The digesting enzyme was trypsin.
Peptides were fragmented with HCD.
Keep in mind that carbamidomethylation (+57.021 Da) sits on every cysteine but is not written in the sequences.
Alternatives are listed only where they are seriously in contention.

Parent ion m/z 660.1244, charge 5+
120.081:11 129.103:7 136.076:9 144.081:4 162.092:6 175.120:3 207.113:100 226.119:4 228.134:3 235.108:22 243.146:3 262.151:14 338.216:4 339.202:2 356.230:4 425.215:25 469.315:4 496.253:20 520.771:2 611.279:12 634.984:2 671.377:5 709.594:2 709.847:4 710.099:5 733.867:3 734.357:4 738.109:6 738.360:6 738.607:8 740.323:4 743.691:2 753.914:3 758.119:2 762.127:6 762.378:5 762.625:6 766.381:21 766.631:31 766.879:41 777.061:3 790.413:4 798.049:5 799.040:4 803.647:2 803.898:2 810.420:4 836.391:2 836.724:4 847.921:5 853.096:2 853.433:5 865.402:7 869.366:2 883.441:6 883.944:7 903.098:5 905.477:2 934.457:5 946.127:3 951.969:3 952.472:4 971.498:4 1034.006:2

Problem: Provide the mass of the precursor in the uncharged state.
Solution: Subtract 1.00728 from the m/z and multiply the result by 5: 3295.586 Da.

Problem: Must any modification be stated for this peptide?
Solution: The answer is no.

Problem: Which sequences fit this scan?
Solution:
1) SFLNKLSDYYYHADLLSRAAVEEDAYSR [0.99]

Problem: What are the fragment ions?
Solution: 175.120: y1 +R, 262.151: y2 +S, 425.215: y3 +Y, 496.253: y4 +A, 611.279: y5 +D, 740.323: y6 +E, 869.366: y7 +E, 733.867: y13^2+, 790.413: y14^2+ +L, 847.921: y15^2+ +D, 883.441: y16^2+ +A, 951.969: y17^2+ +H, 634.984: y17^3+, 743.691: y19^3+ +YY, 798.049: y20^3+ +Y, 836.391: y21^3+ +D, 865.402: y22^3+ +S, 903.098: y23^3+ +L, 235.108: b2 +SF, 905.477: b8, 777.061: b20^3+, 853.096: b22^3+ +VE, 934.457: b24^3+ +ED, 207.113: a2, 228.134: int LN, 243.146: int NK, 356.230: int LNK, 469.315: int LNKL, 120.081: Imm-F, 136.076: Imm-Y, 836.724: y21^3+ 13C, 853.433: b22^3+ 13C, 883.944: y16^2+ 13C, 952.472: y17^2+ 13C

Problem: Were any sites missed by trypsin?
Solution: 2 altogether: after K5 and R18.

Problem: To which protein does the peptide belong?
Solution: Oxysterol-binding protein-related protein 5 (OSBPL5, Q9H0X9), residues 398 to 425.